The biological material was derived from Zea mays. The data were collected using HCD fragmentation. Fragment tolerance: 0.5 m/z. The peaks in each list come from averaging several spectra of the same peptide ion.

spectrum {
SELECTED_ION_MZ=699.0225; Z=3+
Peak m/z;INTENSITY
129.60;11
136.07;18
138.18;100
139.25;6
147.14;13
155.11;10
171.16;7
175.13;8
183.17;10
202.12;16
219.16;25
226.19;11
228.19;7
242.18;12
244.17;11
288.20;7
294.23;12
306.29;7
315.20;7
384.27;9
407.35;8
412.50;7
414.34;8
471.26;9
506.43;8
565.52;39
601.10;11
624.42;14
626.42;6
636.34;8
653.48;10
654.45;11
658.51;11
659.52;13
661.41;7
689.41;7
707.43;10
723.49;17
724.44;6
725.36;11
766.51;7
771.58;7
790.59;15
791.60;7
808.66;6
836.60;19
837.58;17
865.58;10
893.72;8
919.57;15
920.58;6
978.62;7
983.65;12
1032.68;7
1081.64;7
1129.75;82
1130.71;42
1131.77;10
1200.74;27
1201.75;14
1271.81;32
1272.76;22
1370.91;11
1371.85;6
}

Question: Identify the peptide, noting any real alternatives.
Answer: AM(ox)SSSSSAVAAPIEHFVLFK
Match confidence: 0.99
Alternative assignments: none

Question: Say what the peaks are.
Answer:
| m/z | ion |
|---|---|
| 147.14 | y1 |
| 294.23 | y2 |
| 407.35 | y3 |
| 506.43 | y4 |
| 653.48 | y5 |
| 790.59 | y6 |
| 919.57 | y7 |
| 1032.68 | y8 |
| 1129.75 | y9 |
| 565.52 | y9++ |
| 1200.74 | y10 |
| 601.10 | y10++ |
| 1271.81 | y11 |
| 1370.91 | y12 |
| 808.66 | y15++ |
| 219.16 | b2 |
| 306.29 | b3 |
| 654.45 | b7 |
| 725.36 | b8 |
| 288.20 | b3-H2O |
| 707.43 | b8-H2O |
| 636.34 | b7-H2O or y11++ |
| 791.60 | y6 isotope |
| 920.58 | y7 isotope |
| 1130.71 | y9 isotope |
| 1201.75 | y10 isotope |
| 1272.76 | y11 isotope |
| 1371.85 | y12 isotope |

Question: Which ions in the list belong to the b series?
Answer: b2, b3, b7 and b8.

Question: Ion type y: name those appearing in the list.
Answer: y1, y2, y3, y4, y5, y6, y7, y8, y9, y10, y11, y12 and y15.

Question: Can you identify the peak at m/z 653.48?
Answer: That's y5 at m/z 653.48, in other words the last 5 residues (FVLFK), charge 1+.